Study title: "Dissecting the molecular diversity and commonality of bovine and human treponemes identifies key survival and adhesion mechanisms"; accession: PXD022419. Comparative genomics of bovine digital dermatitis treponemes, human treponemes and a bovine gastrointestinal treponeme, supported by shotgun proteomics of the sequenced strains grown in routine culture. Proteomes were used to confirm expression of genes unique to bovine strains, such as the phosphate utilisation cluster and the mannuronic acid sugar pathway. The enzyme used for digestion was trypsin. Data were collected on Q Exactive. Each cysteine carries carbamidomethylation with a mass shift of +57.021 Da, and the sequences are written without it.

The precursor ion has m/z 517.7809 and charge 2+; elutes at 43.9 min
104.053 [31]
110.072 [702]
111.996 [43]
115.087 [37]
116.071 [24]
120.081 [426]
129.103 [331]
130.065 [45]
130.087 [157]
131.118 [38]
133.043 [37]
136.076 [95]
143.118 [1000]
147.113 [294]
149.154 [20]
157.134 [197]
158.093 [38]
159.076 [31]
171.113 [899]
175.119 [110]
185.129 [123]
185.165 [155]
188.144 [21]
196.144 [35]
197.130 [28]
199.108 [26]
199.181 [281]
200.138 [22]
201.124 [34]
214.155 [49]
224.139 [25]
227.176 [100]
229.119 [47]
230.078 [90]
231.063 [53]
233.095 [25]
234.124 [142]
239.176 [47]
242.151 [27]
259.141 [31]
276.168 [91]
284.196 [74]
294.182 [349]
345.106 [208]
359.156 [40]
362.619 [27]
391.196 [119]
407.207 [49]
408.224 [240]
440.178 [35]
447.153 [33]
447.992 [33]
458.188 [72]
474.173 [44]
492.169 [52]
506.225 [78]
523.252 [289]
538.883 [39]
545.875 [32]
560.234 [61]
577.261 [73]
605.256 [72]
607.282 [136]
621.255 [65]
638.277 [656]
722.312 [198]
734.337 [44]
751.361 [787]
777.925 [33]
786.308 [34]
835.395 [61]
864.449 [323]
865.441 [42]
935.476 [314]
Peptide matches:
- VALLDDNFK | firm
Formula: C47H75N11O15
Intensity explained: 72%
Cleavages seen: 8 of 8
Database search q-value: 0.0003
From protein: Carboxypeptidase regulatory-like domain-containing protein (TPE_0365, S6A2P8)
Observed mass: 1033.547 Da
Stretches of unproven order: none
Assignments: Imm-F (120.081), y1-H2O (129.103), y1-NH3 (130.087), a2 (143.118), y1 (147.113), internal AL-CO (157.134), b2 (171.113), internal AL (185.129), internal LL-CO (199.181), internal LD-CO (201.124), internal LL (227.176), internal LD (229.119), internal DN (230.078), internal DD (231.063), b3 (284.196), y2 (294.182), internal DDN (345.106), y3-NH3 (391.196), y3 (408.224), internal LDDN (458.188), internal DDNF (492.169), y4-NH3 (506.225), y4 (523.252), y5-NH3 (621.255), y5 (638.277), y6-NH3 (734.337), y6 (751.361), y7 (864.449), y8 (935.476)